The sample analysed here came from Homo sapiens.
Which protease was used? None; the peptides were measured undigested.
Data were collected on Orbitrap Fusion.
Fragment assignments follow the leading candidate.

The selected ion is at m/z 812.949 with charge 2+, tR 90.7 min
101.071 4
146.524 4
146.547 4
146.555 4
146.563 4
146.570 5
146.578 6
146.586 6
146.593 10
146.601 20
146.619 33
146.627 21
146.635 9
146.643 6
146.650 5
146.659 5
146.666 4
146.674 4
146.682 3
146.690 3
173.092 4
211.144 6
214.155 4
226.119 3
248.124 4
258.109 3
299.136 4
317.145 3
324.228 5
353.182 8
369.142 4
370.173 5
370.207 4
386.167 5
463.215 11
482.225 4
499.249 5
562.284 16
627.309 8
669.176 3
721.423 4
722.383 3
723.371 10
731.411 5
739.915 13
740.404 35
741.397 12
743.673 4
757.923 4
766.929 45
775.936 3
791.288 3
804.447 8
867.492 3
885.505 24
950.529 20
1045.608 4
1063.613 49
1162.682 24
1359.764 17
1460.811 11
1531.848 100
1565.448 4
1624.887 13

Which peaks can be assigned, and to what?
248.124  y(3) +TAG
463.215  y(6) +GSA
562.284  y(7) +V
885.505  y(10) +PLI
370.207  b(3) +QLQ
499.249  b(4) +E
627.309  b(5) +Q
950.529  b(8) +LPL
1063.613  b(9) +I
1162.682  b(10) +V
867.492  y(10)-H2O
353.182  b(3)-NH3
482.225  b(4)-NH3
722.383  b(6)-H2O
723.371  b(6)-NH3
1045.608  b(9)-H2O
1359.764  b(13)-H2O
1460.811  b(14)-H2O
1531.848  b(15)-H2O
101.071  a(1)
214.155  a(2)
1624.887  precursor
173.092  AT internal
211.144  LP internal
258.109  QE internal
317.145  GSAT internal
324.228  LPL internal
386.167  QEQ internal

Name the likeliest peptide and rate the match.
QLQEQLPLIVGSATAG 0.99